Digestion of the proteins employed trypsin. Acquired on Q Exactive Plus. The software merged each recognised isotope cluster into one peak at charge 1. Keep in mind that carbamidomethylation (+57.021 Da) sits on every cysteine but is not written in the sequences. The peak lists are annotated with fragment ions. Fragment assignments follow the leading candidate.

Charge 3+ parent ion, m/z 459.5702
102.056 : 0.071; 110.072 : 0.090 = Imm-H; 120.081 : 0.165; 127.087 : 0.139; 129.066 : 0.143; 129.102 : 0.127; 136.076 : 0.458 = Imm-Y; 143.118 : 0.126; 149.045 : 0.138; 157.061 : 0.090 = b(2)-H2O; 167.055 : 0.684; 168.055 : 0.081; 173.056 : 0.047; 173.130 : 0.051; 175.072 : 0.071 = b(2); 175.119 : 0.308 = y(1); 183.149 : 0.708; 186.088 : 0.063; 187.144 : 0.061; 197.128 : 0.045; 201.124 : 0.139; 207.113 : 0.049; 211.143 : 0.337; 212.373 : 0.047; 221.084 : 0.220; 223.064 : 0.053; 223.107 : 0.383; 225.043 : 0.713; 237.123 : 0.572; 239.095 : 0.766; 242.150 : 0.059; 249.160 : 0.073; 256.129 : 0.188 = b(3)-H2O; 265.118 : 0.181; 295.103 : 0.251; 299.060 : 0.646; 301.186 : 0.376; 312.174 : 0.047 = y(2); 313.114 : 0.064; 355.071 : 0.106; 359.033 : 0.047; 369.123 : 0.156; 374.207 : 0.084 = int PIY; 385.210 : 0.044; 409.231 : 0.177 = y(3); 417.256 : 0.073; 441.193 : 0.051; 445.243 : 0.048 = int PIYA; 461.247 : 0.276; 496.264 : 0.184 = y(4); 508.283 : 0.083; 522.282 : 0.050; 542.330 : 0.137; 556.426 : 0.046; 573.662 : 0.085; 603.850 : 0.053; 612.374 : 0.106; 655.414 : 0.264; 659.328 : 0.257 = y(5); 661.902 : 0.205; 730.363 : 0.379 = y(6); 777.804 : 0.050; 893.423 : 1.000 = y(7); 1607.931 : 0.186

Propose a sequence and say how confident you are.
SSVPIYAYSPHR
Estimated confidence: 99%

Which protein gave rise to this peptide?
Pyruvate kinase (ALP65_00209, A0A3M5DP23), residues 425 to 436; the same sequence is also encoded elsewhere (other genes: 1).